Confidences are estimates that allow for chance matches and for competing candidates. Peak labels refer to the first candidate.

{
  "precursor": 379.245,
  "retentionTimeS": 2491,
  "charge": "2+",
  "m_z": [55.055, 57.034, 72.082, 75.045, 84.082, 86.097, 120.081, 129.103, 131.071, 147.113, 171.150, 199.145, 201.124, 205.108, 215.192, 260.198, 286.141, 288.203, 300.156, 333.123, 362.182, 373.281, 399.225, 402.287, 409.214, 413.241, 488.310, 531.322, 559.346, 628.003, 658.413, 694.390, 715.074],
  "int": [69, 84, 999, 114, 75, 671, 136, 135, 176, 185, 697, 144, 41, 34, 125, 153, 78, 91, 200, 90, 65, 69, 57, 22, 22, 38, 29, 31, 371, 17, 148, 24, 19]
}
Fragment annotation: 72.082 is V immonium | 84.082 is K-NH3 immonium | 86.097 is L/I immonium | 129.103 is y1-H2O | 147.113 is y1 | 171.150 is a2 | 199.145 is b2 | 260.198 is y2 | 286.141 is internal VAD | 300.156 is internal ADI | 373.281 is y3 | 399.225 is internal VADI | 413.241 is internal ADIL | 488.310 is y4 | 559.346 is y5 | 658.413 is y6
Best match: VVADILK, secure, 99%
Formula: C35H64N8O10 | Calculated monoisotopic mass: 756.4745 Da | Explained intensity: 78% | Bonds covered: 6 of 6 | Neutral mass: 756.475 Da | Residues whose order the peaks leave open: none

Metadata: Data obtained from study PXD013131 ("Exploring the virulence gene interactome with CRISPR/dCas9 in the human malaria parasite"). Species: Plasmodium falciparum 3D7. Peptides were produced with trypsin as the protease. Acquired on Q Exactive HF-X with HCD.